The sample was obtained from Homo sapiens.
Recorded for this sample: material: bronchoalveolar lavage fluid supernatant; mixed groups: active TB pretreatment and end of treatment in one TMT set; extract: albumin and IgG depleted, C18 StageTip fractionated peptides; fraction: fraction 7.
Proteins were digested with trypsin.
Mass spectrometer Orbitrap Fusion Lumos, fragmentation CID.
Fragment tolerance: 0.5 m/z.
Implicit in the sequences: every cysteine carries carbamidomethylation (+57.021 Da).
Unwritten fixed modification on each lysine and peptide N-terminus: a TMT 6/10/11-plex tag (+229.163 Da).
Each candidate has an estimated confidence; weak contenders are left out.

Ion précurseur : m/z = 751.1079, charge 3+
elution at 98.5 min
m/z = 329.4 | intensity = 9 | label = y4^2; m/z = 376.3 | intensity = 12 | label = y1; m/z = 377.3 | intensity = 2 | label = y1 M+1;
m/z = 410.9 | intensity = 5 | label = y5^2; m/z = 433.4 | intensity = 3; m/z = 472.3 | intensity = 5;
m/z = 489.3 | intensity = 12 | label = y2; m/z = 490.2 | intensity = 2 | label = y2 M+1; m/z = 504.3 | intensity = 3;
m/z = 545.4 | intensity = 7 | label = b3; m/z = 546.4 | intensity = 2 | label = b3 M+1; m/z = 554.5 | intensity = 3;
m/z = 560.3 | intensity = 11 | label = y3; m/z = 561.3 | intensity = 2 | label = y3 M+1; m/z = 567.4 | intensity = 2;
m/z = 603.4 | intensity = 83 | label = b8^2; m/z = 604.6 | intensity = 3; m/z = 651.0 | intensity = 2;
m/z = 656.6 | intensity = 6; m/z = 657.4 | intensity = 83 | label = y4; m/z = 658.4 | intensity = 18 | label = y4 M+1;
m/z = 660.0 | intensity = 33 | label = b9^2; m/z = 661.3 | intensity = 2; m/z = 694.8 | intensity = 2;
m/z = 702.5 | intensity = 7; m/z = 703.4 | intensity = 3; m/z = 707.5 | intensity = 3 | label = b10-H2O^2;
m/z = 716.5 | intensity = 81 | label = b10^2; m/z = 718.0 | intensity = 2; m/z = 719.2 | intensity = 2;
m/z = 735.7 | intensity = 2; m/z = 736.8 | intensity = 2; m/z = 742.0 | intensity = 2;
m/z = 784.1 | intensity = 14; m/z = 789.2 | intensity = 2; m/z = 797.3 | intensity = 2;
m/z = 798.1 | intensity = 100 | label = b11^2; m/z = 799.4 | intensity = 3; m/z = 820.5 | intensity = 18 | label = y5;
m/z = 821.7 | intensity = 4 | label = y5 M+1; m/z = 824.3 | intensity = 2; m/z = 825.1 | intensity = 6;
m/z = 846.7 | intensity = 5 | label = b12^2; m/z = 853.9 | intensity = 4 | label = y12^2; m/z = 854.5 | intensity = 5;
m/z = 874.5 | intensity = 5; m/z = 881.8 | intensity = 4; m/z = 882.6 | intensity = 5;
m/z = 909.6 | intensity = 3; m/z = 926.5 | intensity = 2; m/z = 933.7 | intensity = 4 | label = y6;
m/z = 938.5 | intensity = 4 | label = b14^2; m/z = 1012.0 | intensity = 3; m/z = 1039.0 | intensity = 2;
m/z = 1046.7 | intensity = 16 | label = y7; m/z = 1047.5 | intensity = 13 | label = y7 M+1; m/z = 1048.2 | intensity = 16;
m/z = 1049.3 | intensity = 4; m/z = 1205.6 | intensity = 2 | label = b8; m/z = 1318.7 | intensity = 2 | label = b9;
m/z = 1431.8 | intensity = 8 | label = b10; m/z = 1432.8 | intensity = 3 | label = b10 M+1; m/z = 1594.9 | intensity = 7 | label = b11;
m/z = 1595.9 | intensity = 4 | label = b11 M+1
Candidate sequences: {"SIDRLEFDLLYPAIK": "99%"}
Chemical formula: C100[13C]8H173N21[15N]2O28
Share of listed intensity explained: 81%
Backbone bonds with an ion: 8 of 14
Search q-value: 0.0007
Source protein: BPI fold-containing family B member 1 (BPIFB1, Q8TDL5)
Neutral mass: 2250.302 Da
Residues the ladder does not order: S1-D3, R4-D8